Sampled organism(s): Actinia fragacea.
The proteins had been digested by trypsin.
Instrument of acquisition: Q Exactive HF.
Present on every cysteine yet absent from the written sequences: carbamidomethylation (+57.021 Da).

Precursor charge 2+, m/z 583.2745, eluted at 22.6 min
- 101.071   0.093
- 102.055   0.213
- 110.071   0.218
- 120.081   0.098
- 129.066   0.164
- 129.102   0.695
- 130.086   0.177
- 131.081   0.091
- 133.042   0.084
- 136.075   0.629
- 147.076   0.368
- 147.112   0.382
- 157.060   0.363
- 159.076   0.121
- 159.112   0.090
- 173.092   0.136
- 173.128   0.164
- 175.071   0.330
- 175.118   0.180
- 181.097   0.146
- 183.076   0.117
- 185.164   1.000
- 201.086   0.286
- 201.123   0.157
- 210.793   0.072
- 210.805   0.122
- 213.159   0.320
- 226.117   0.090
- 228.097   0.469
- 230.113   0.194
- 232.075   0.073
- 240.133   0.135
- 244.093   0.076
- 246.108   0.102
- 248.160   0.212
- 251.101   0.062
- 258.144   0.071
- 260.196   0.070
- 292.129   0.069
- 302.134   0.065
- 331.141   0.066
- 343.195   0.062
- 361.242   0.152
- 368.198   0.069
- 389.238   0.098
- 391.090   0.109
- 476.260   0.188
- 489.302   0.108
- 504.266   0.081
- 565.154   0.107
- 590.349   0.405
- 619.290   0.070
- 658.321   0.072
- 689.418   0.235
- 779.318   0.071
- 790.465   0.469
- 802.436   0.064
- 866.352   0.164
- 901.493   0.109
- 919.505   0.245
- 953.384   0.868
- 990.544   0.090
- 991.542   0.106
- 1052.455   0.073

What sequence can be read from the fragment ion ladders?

Neutral mass 1164.534 Da (precursor m/z 583.2745, 2+).

y series from the C-terminal end, starting value H2O + H+ (19.018):
y1 147.112: +128.094 = K
y3 389.238: +242.126 = a gap consistent with E + L/I, or K + N
y4 504.266: +115.028 = D
y5 619.290: +115.024 = D
y6 779.318: +160.028 = C(+57.02)
y7 866.352: +87.034 = S
y8 953.384: +87.032 = S
y9 1052.455: +99.071 = V
Last y ion to MH+: 113.09 = L/I

Reading, N- to C-terminus: LVSSCDD[gap 242.126]K (unresolved stretches are given as masses). Mass does not tell L from I, so L stands for either.

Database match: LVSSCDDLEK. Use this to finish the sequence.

LE accounts for the 242.126 gap (calc. 242.127).
The whole peptide comes to 1164.533 Da, against 1164.534 measured.

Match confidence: near certain, 99%
Identified fragments: 185.164: a2 | 953.384: y8 | 129.102: y1-H2O | 147.112: y1 | 213.159: b2 | 102.055: immonium E | 130.086: y1-NH3 | 866.352: y7 | 391.090: CDD internal | 389.238: y3 | 133.042: immonium C(cam) | 504.266: y4 | 1052.455: y9 | 258.144: y2-H2O | 779.318: y6 | 619.290: y5